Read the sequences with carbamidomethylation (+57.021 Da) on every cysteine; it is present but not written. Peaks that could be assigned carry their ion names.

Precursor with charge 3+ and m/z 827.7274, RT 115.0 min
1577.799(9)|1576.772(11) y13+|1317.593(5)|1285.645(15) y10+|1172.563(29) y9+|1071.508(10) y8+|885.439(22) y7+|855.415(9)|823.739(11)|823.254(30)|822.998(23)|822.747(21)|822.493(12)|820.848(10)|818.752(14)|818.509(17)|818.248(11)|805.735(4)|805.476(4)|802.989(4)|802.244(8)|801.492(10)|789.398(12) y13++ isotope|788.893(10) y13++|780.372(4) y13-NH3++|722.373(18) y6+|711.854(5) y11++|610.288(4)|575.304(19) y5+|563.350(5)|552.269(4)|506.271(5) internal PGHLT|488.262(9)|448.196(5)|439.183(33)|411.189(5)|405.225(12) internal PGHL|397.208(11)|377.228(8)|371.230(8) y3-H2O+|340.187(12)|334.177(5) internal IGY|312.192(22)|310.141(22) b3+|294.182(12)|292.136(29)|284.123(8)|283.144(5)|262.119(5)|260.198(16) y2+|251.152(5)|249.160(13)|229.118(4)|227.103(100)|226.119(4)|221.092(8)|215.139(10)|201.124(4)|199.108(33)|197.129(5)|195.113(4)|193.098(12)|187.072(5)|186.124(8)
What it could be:
1. [Gln->pyro-Glu]-QTPDIGYM[Oxidation]PGHLTWYFGEELK (90%)
Modified residues: cyclisation to pyroglutamate on the N-terminus and oxidation on M8; Elemental formula: C116H161N25O34S; Precursor error: +9.9 ppm; Intensity explained: 27%; Backbone bonds with an ion: 10 of 20; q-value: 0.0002; Order not fixed by the main ion series: Q1-P3, D4-M8, P9-G10, G17-E19, L20-K21

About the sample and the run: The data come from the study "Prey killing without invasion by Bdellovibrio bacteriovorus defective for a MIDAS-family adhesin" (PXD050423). Sample details: organism: Escherichia coli prey with Bdellovibrio bacteriovorus predator; strain: B. bacteriovorus HD100 Δbd0875 on E. coli S17-1; material: empty bdelloplasts enriched by Percoll gradient; genotype: predator deletion of bd0875 (MIDAS adhesin). Digestion was done with trypsin. Spectra were acquired by HCD fragmentation; the instrument was Q Exactive.